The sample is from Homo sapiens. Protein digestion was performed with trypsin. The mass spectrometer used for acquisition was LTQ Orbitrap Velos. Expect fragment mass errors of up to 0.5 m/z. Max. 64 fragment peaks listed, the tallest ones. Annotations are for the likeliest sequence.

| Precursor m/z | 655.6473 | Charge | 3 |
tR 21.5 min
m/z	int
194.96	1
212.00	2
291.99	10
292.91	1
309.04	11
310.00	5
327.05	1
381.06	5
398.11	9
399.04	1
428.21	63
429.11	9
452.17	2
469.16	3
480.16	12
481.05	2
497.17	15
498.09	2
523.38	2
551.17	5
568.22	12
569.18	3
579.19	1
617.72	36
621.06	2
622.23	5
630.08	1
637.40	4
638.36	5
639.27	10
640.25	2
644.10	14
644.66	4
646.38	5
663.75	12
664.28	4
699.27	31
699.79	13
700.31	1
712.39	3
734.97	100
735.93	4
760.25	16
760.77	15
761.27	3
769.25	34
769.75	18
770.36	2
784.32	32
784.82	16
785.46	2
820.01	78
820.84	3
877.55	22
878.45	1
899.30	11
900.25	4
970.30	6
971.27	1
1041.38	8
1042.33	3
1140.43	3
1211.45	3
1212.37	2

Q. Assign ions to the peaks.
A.
y(13) 2+	734.97
y(15) 2+	820.01
y(4)	428.21
y(17) 3+	617.72
b(14) 2+	769.25
y(14) 2+	784.32
y(16) 2+	877.55
b(14)-H2O 2+	760.25
b(5)	497.17
y(12) 2+	699.79
b(6)	568.22
y(11) 2+	663.75
b(5)-NH3	480.16
b(9)	899.30
b(3)-H2O	309.04
b(7)	639.27
b(4)	398.11
y(4) iso1	429.11
b(6)-NH3	551.17
b(4)-NH3	381.06
b(7)-NH3	622.23
b(9) iso1	900.25
y(10)-H2O	1211.45
a(5)	469.16
b(6) iso1	569.18
b(7) iso1	640.25
b(5) iso1	498.09
b(5)-NH3 iso1	481.05
y(10)-H2O iso1	1212.37
b(4) iso1	399.04
b(3)	327.05

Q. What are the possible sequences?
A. NPDAVAAPYCYTRDPGVR
Assignment confidence: very high, 99%

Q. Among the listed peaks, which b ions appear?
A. b3, b4, b5, b6, b7, b9 and b14.

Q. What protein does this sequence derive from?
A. Apolipoprotein(a) (LPA, P08519), residues 79 to 96.